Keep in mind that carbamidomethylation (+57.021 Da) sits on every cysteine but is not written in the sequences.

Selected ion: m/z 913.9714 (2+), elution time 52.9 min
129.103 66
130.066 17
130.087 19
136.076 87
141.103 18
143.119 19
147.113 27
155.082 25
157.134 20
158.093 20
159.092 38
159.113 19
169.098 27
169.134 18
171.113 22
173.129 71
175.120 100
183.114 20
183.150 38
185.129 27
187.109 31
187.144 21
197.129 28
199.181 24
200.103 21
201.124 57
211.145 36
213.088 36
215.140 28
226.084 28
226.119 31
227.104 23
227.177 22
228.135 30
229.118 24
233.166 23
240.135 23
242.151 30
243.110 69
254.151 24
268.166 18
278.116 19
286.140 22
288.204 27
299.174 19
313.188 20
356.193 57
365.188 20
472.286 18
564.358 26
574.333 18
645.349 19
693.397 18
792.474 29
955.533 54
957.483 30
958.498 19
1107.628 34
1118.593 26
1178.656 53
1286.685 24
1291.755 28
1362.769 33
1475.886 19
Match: [-17.0265]-QWVSGPAYYVEYLIR [0.99]
Mods: cyclisation to pyroglutamate on the N-terminus; Calculated monoisotopic mass: 1825.9039 Da; Precursor error: +13.3 ppm; Share of listed intensity explained: 25%; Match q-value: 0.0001; Source protein: Fetuin B (FETUB, H0VIN5); Protein positions: 195-209; Species: Cavia porcellus; Observed mass: 1825.928 Da; Order not shown by the fragments: Q1-G5, P6-A7, Y12-L13
Annotation: 175.120 (y1), 288.204 (y2), 564.358 (y4), 693.397 (y5), 792.474 (y6), 955.533 (y7), 1118.593 (y8), 1286.685 (y10), 158.093 (y1-NH3), 226.119 (internal GPA), 136.076 (imm. Y), 159.092 (imm. W)

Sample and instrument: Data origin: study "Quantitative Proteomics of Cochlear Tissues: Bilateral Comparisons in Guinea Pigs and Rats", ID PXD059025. Species listed for the study: Rattus norvegicus and Cavia porcellus. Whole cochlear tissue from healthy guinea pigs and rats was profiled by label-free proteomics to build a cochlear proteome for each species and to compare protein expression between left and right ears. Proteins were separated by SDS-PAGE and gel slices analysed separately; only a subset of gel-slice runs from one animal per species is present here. The sample: run type: fraction series; material: cochlea (whole tissue); health: healthy; extract: SDS-PAGE in-gel trypsin digest; fraction: gel slice 4. The sample was digested using trypsin. For these measurements the instrument was Q Exactive and fragmentation was done by HCD.